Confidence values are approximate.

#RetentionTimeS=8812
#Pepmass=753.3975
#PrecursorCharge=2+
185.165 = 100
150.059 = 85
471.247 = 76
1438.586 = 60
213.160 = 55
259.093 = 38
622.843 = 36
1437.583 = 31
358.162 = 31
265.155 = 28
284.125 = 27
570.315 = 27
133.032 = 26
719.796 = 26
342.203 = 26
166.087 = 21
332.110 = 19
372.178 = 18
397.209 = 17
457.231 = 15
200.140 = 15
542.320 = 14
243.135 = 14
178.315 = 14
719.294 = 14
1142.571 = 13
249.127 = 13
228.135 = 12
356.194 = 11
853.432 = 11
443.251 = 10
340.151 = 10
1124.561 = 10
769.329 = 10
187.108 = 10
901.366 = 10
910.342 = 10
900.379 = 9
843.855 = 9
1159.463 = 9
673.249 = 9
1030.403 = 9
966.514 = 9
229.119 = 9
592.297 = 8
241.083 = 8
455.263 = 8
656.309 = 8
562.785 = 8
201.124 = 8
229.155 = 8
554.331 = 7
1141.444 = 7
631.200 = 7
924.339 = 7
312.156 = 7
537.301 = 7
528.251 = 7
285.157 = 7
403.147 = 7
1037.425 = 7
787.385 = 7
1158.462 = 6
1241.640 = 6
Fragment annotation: 166.087 = y1 +F | 265.155 = y2 +V | 228.135 = b2 +NL | 285.157 = b3 +G | 356.194 = b4 +A | 455.263 = b5 +V | 554.331 = b6 +V | 1142.571 = b12 | 1241.640 = b13 +V | 537.301 = b6-NH3 | 1124.561 = b12-H2O | 200.140 = a2
Interpretation: NLGAVVSDVETGVVF, 90%
Molecular formula: C67H108N16O23; Theoretical neutral mass: 1504.7773 Da; Precursor error: +2.1 ppm; Intensity explained: 12%; Cleavages seen: 8 of 14; Order not fixed by the main ion series: N1-L2, S7-G12

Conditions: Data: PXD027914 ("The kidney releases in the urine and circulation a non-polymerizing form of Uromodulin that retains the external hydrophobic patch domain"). Sample species: Homo sapiens. Recorded for this sample: method: Orbitrap Fusion Lumos, chymotrypsin digest, EThcD. Enzyme used for proteolysis: chymotrypsin. The fragmentation method was HCD.